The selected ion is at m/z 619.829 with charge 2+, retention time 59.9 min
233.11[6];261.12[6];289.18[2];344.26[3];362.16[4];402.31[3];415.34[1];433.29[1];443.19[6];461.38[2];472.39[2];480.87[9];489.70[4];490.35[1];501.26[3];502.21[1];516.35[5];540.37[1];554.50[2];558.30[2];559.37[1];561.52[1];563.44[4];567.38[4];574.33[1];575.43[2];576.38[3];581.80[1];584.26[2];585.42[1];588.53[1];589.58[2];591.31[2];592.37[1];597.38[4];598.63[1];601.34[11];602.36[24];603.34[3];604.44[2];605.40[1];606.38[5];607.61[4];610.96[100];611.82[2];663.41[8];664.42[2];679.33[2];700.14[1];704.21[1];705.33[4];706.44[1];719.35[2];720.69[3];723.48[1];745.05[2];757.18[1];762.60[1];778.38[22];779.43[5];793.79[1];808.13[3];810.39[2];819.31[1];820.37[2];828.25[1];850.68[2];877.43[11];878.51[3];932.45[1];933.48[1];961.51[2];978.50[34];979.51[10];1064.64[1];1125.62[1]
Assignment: IFTVDFNLNR 99%
Modifications: none
Formula: C57H87N15O16
Calculated mass: 1237.6455 Da
Share of listed intensity explained: 67%
Cleavages seen: 8 of 9
Neutral mass: 1237.643 Da
Peak assignments: 289.18: y2 | 402.31: y3 | 516.35: y4 | 663.41: y5 | 778.38: y6 | 877.43: y7 | 978.50: y8 | 489.70: y8++ | 563.44: y9++ | 261.12: b2 | 362.16: b3 | 576.38: b5 | 480.87: y8-H2O++ | 344.26: b3-H2O | 443.19: b4-H2O | 558.30: b5-H2O | 705.33: b6-H2O | 233.11: a2 | 610.96: p-H2O++ | 664.42: y5 iso1 | 706.44: b6-H2O iso1 | 779.43: y6 iso1 | 878.51: y7 iso1 | 979.51: y8 iso1

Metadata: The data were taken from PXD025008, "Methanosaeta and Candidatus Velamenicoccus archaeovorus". The digesting enzyme was trypsin. Instrument: LTQ Orbitrap Velos; fragmentation: CID. Fragment tolerance: 0.5 m/z.